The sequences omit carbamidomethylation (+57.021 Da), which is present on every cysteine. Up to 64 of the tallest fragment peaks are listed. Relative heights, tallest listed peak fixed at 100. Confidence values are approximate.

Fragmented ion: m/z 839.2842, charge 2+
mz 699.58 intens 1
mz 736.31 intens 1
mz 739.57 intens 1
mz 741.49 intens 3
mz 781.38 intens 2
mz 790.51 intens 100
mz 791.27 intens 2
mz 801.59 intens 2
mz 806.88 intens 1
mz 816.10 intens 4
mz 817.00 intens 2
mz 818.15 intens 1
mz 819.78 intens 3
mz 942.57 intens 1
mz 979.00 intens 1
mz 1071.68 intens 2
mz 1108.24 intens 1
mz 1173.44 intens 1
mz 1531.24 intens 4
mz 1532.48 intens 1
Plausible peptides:
  [+42.0106]-S[+79.9663]S[+79.9663]DDEGGEEYLFK (high)
Modifications: acetylation on the N-terminus, phosphorylation on S1 and phosphorylation on S2
Chemical formula: C65H94N14O34P2
Calculated monoisotopic mass: 1676.5532 Da
Matched intensity: 74%
Bond coverage: 0 of 12
Protein: Ras-related protein RABA5d (RABA5D, Q9SIP0)
Protein's organism: Arabidopsis thaliana
Residues the ladder does not order: S1-K13
Annotation: parent-98^2 (790.51), b10-98 (1173.44)

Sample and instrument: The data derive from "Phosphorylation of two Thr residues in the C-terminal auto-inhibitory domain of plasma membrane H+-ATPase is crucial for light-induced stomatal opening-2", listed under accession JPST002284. Sample origin: Arabidopsis thaliana. The sample: material: guard cell protoplasts; extract: phosphopeptide enrichment (HAMMOC titania). Enzymatic digestion was performed using trypsin. These spectra were measured on LTQ Orbitrap. The fragment scans are low resolution (about ±0.5 m/z).